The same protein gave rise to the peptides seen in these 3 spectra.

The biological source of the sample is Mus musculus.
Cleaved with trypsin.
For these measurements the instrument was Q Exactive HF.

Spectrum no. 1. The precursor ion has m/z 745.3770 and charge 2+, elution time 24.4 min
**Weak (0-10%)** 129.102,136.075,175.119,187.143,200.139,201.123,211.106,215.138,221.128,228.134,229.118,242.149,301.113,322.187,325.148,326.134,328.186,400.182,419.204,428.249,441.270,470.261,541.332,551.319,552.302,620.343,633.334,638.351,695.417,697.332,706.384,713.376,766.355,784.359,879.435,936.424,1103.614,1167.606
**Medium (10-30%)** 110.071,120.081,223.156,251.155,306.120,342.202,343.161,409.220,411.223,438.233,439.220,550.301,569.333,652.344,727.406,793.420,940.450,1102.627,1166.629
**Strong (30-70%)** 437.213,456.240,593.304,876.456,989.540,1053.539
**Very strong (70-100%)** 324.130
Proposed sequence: DAHILM[+15.9949]SIPSSFR
Posterior probability: 0.99
Annotated peaks: 110.07: Imm-H; 120.08: Imm-F; 175.12: y1; 201.12: SI internal; 306.12: b3-H2O; 322.19: y2; 324.13: b3; 409.22: y3; 419.20: b4-H2O; 437.21: b4; 550.30: b5; 593.30: y5; 620.34: y11-CH4SO(2+); 633.33: b6-CH4SO; 652.34: y11(2+); 697.33: b6; 706.38: y6; 713.38: parent-CH4SO(2+); 766.36: b7-H2O; 784.36: b7; 793.42: y7; 876.46: y8-CH4SO; 879.44: b8-H2O; 940.45: y8; 989.54: y9-CH4SO; 1053.54: y9; 1102.63: y10-CH4SO; 1166.63: y10

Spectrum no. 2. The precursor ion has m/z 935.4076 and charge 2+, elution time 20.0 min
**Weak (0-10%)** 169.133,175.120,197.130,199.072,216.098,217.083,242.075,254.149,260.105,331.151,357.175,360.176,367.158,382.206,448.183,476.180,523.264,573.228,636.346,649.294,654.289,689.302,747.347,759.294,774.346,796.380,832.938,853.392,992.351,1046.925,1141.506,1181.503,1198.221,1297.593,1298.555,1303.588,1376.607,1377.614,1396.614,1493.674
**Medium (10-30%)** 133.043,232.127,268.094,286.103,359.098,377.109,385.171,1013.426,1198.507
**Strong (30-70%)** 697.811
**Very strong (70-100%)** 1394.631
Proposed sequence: DTC[+57.0215]VPVGQC[+57.0215]GC[+57.0215]LYQGR
Posterior probability: 0.99
Annotated peaks: 133.04: Imm-C(cam); 169.13: VP-CO internal; 175.12: y1; 197.13: VP internal; 199.07: b2-H2O; 217.08: b2; 254.15: PVG internal; 260.11: C[+57.0215]V internal; 359.10: b3-H2O; 377.11: b3; 382.21: PVGQ internal; 448.18: a4; 476.18: b4; 523.26: y4; 573.23: b5; 636.35: y5; 649.29: y11(2+); 654.29: b6-H2O; 689.30: y12-NH3(2+); 697.81: y12(2+); 747.35: y13(2+); 796.38: y6; 853.39: y7; 1013.43: y8; 1141.51: y9; 1181.50: y10-NH3; 1198.51: y10; 1297.59: y11; 1377.61: y12-NH3; 1394.63: y12; 1493.67: y13

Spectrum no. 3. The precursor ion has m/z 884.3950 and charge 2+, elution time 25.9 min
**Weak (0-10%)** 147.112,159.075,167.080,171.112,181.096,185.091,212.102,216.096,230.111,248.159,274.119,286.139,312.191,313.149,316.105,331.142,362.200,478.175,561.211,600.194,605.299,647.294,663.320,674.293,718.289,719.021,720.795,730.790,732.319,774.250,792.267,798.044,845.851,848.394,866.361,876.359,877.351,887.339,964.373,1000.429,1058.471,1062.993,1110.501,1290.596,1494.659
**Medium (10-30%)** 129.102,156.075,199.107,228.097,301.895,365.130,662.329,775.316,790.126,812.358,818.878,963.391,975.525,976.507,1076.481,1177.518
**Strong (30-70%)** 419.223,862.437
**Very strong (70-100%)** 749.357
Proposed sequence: LC[+57.0215]GM[+15.9949]LTLSTGPFSAC[+57.0215]H
Posterior probability: 0.99
Annotated peaks: 156.08: y1; 274.12: b2; 316.11: y2; 331.14: b3; 478.18: b4; 674.29: b6-H2O; 718.29: y6; 775.32: y7; 876.36: y8; 963.39: y9; 1058.47: y10-H2O; 1076.48: y10; 1177.52: y11; 1290.60: y12; 1494.66: y14

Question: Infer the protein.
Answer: Mucin-2 (Fcgbp, E9Q9C6).